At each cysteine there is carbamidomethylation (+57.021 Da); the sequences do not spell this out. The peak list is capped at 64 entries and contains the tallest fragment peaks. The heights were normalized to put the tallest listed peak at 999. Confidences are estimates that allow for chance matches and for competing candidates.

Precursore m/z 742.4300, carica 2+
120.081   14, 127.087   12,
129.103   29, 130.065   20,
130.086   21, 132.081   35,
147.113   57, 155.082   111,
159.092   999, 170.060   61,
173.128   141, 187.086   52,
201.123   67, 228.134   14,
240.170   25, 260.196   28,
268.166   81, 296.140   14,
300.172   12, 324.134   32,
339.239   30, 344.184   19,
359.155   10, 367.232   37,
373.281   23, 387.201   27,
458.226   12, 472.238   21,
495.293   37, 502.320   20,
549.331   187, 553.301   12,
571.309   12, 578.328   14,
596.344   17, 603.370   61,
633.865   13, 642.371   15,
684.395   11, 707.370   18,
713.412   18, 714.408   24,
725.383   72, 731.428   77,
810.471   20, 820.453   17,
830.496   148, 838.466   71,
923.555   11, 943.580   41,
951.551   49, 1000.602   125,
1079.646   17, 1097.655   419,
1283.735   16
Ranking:
- SLWPGIVQTELLK, probability 99%
PTMs: none
Chemical formula: C70H114N16O19
Monoisotopic mass: 1482.8446 Da
Protein's organism: Homo sapiens
Observed mass: 1482.845 Da
Ion assignments:
y1 147.113
y2 260.196
y3 373.281
y4 502.320
y5 603.370
y6 731.428
y7 830.496
y8 943.580
y9 1000.602
y10 1097.655
y10^2 549.331
y11 1283.735
y11^2 642.371
b2 201.123
b3 387.201
y1-H2O 129.103
y1-NH3 130.086
y6-H2O 713.412
y6-NH3 714.408
y10-H2O 1079.646
a2 173.128
PG-CO internal 127.087
PG internal 155.082
VQ internal 228.134
PGI internal 268.166
LW internal 300.172
QTE internal 359.155
PGIV internal 367.232
VQTE internal 458.226
QTEL internal 472.238
PGIVQ internal 495.293
PGIVQT internal 596.344
imm. W 159.092

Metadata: Species of origin: Homo sapiens. For these spectra the fragmentation method was HCD.